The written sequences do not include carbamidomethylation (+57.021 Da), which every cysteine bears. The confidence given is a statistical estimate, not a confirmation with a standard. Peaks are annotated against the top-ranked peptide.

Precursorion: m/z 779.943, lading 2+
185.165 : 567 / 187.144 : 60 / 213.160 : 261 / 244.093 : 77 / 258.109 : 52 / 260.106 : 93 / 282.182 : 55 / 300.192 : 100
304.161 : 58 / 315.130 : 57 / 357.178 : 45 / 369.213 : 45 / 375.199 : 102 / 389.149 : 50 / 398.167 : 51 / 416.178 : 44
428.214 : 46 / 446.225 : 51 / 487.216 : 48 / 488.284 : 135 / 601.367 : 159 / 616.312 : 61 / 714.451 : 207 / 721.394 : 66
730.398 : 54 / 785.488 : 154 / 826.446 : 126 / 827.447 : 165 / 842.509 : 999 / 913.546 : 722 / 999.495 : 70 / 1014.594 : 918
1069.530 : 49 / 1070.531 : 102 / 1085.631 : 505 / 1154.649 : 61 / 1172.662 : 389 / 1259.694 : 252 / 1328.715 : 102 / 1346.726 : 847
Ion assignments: a2+ (185.165), b2+ (213.160), b3-H2O+ (282.182), b3+ (300.192), y2+ (304.161), b4-H2O+ (369.213), y3+ (375.199), y4+ (488.284), y5+ (601.367), y6+ (714.451), y7+ (785.488), y8+ (842.509), y9+ (913.546), y10+ (1014.594), y11+ (1085.631), y12-H2O+ (1154.649), y12+ (1172.662), y13+ (1259.694), y14-H2O+ (1328.715), y14+ (1346.726)
Sequence: LVSSSATAGAIILAER (very strong)
Modifications: none
Theoretical neutral mass: 1557.8726 Da
Intensity explained: 83%
Cleavages seen: 13 of 15
Measured neutral mass: 1557.871 Da
Cleavage: one end was not made by the enzyme

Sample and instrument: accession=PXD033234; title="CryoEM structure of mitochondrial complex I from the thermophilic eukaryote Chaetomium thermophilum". The sample is from Thermochaetoides thermophila. Purified complex I reduced with TCEP, alkylated with IAA, digested on S-Trap, C18 desalted; nanoLC on 50 cm C18 column, 45 min gradient, Orbitrap Fusion Lumos data-dependent HCD. Recorded for this sample: material: purified mitochondrial complex I. The digest was prepared with trypsin. The fragmentation method was HCD, and the measurements were made on Orbitrap Fusion Lumos.